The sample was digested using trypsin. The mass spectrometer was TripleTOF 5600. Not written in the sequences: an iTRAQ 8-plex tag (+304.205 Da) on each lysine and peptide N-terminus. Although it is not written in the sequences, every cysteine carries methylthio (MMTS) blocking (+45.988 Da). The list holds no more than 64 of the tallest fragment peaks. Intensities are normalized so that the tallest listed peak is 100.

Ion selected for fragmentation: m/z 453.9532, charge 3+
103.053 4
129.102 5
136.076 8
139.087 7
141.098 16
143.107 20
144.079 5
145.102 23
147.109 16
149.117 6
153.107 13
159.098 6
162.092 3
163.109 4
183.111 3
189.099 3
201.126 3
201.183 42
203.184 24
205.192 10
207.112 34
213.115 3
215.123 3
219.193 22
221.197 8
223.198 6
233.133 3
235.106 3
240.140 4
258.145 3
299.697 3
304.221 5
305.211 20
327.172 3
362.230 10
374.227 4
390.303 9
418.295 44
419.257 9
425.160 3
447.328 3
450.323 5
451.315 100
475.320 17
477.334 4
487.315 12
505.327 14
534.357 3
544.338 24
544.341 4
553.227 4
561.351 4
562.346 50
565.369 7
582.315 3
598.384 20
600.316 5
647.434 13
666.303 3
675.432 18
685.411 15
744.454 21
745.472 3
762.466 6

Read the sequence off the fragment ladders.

The precursor m/z of 453.9532 at charge 3+ translates to a neutral mass of 1358.838 Da.

The y series goes from the C-terminus, and its starting value is water plus a proton (19.018):
y1 451.315: +432.297 = K(+304.21)
y2 598.384: +147.069 = F
y3 685.411: +87.027 = S
MH+ exceeds the last y ion by 674.43, corresponding to unidentified residues

b ladder as read from the N-terminus, with a proton (1.007) as the base:
b1 418.295: +417.288 = L/I with the terminal +304.21
b2 505.327: +87.032 = S
b3 562.346: +57.019 = G
b4 675.432: +113.086 = L/I
b5 762.466: +87.034 = S
Whole peptide (MH+, less water) minus the last b ion: 579.37 = possibly F + K(+304.21)

The matched peptide reads LSGLSFK and has a calculated mass of 1358.838 Da. The ladders do not distinguish L from I.

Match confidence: 99%
What each peak is: 451.315 = y1, 562.346 = b3, 418.295 = b1, 207.112 = internal SF-CO, 744.454 = b5-H2O, 305.211 = whole tag, 598.384 = y2, 675.432 = b4, 685.411 = y3, 505.327 = b2, 647.434 = a4, 487.315 = b2-H2O, 390.303 = a1, 419.257 = y5-H2O^2, 762.466 = b5, 477.334 = a2, 544.341 = b3-H2O, 534.357 = a3, 235.106 = internal SF, 258.145 = internal SGL, 299.697 = y2^2